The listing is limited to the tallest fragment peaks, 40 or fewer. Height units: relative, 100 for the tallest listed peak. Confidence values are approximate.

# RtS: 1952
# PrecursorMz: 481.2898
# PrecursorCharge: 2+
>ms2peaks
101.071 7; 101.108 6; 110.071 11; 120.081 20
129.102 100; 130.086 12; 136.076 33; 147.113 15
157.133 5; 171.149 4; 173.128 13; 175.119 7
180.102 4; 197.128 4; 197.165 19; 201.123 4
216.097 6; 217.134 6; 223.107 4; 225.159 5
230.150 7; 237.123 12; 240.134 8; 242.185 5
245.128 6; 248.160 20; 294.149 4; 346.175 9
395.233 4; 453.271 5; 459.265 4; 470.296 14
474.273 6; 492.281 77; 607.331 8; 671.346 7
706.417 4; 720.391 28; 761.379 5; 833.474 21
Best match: KILDPFTK
Posterior probability: 0.99
Modifications: none; Molecular formula: C46H76N10O12; Mass error: +0.7 ppm; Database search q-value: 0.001; Order not fixed by the main ion series: L3-D4, P5-F6
Peak labels: 101.108 a1 | 120.081 Imm-F | 129.102 y1-H2O | 130.086 y1-NH3 | 147.113 y1 | 217.134 int. PF-CO | 225.159 b2-NH3 | 230.150 y2-H2O | 242.185 b2 | 245.128 int. PF | 248.160 y2 | 346.175 int. PFT | 453.271 b4-NH3 | 470.296 b4 | 474.273 y4-H2O | 492.281 y4 | 720.391 y6 | 833.474 y7

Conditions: Conditions of this sample: organism: Halichondria panicea; material: dissociated sponge cells. enzyme=trypsin. How were the spectra acquired? On Q Exactive Plus, using HCD.